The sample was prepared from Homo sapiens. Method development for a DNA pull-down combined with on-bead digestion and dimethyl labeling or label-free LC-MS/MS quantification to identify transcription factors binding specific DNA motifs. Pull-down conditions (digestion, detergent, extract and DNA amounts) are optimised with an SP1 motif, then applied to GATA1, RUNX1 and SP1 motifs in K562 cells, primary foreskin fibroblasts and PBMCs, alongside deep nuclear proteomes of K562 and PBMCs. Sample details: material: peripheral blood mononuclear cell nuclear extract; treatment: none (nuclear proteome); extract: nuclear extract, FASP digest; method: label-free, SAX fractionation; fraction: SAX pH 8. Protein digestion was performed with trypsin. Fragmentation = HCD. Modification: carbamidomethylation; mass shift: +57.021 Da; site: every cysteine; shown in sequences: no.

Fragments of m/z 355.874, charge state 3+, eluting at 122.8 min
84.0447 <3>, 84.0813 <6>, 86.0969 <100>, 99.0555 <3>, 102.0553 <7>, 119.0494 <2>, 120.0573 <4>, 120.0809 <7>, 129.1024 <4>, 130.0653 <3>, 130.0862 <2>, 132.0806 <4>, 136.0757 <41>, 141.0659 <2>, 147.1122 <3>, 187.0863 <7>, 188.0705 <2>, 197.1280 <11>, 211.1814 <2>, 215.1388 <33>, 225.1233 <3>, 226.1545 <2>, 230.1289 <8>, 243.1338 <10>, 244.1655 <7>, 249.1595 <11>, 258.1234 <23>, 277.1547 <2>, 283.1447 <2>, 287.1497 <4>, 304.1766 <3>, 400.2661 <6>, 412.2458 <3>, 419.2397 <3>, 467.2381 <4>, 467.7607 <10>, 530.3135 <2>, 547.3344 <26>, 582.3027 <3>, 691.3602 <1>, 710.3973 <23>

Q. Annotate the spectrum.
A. 147.1122 = y_1 +K | 244.1655 = y_2 +P | 400.2661 = y_3 +R | 547.3344 = y_4 +F | 710.3973 = y_5 +Y | 412.2458 = y_6++ +L | 243.1338 = b_2 +LE | 129.1024 = y_1-H2O | 130.0862 = y_1-NH3 | 226.1545 = y_2-H2O | 530.3135 = y_4-NH3 | 467.7607 = y_7-H2O++ | 225.1233 = b_2-H2O | 215.1388 = a_2 | 249.1595 = internal-LY-CO | 277.1547 = internal-LY | 304.1766 = internal-FR | 467.2381 = internal-YFR | 84.0447 = imm E-H2O | 84.0813 = imm K-NH3 | 86.0969 = imm L/I | 102.0553 = imm E | 120.0809 = imm F | 136.0757 = imm Y

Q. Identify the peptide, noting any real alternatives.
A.
- LELYFRPK (confidence 0.99)